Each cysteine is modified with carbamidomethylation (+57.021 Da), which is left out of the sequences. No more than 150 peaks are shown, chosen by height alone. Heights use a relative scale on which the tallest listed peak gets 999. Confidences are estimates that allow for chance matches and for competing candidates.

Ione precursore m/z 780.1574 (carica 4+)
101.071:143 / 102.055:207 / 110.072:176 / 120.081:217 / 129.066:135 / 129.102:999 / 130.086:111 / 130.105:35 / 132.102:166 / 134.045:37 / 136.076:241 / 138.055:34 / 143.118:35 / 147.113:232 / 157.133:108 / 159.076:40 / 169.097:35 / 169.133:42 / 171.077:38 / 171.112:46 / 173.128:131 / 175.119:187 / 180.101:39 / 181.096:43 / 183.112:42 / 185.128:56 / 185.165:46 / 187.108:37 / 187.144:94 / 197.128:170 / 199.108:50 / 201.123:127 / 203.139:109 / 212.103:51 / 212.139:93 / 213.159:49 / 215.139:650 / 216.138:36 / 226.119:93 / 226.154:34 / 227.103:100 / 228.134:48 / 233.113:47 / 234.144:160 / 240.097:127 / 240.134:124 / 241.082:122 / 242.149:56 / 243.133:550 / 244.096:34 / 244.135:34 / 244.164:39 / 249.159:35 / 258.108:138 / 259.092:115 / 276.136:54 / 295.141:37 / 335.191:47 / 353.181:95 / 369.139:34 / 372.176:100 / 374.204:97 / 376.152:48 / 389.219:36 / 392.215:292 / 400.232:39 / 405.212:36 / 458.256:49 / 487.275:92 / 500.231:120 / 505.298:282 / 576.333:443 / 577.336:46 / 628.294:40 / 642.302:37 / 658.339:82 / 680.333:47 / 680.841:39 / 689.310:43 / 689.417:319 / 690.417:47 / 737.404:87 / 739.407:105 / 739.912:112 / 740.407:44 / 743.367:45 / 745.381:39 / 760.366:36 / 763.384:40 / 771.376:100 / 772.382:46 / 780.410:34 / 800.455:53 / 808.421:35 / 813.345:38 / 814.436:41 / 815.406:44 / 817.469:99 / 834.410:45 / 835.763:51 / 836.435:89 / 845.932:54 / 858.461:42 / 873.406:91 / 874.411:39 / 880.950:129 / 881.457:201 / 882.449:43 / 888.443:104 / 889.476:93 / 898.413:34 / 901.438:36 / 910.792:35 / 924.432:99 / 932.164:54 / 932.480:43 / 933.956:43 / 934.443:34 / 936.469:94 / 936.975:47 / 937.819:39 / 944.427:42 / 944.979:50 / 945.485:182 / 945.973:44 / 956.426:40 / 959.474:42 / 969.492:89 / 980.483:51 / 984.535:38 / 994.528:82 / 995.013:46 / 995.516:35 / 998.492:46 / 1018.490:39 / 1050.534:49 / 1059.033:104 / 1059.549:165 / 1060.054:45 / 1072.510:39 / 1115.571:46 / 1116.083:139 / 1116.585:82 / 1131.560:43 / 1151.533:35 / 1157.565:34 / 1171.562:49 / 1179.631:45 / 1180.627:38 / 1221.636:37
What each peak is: 101.071 imm. Q; 102.055 imm. E; 129.102 y1-H2O; 130.086 y1-NH3; 130.105 y1-H2O+i; 147.113 y1; 215.139 a2; 234.144 y2; 242.149 int ALG; 243.133 b2; 244.135 b2+i; 335.191 y3; 372.176 b3; 374.204 y4-H2O; 389.219 int LM(ox)K; 392.215 y4; 400.232 y8-H2O²⁺; 500.231 b4; 505.298 y5; 576.333 y6; 577.336 y6+i; 689.417 y7; 690.417 y7+i; 737.404 y13²⁺; 760.366 b6; 800.455 y8-NH3; 817.469 y8; 835.763 y22³⁺; 836.435 y15-H2O²⁺; 880.950 y16²⁺; 881.457 y16²⁺+i; 888.443 b7; 936.469 y17-NH3²⁺; 936.975 y17-NH3²⁺+i; 944.979 y17²⁺; 994.528 y18²⁺; 1050.534 y19-NH3²⁺; 1059.033 y19²⁺; 1115.571 y20²⁺; 1179.631 y21²⁺
Putative IDs:
* LEEQLM(ox)KLEVQATDREENKQIALGTSK	99%
Modified residues: oxidation on M6
Chemical formula: C131H225N37O48S
Source protein: DNA topoisomerase 1 (TOP1, P11387)
Taxon: Homo sapiens
Order not shown by the fragments: L1-E2, A12-D14, R15-K19

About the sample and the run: Sample from Homo sapiens. Enzyme used for proteolysis: trypsin. Fragment ions were generated by HCD.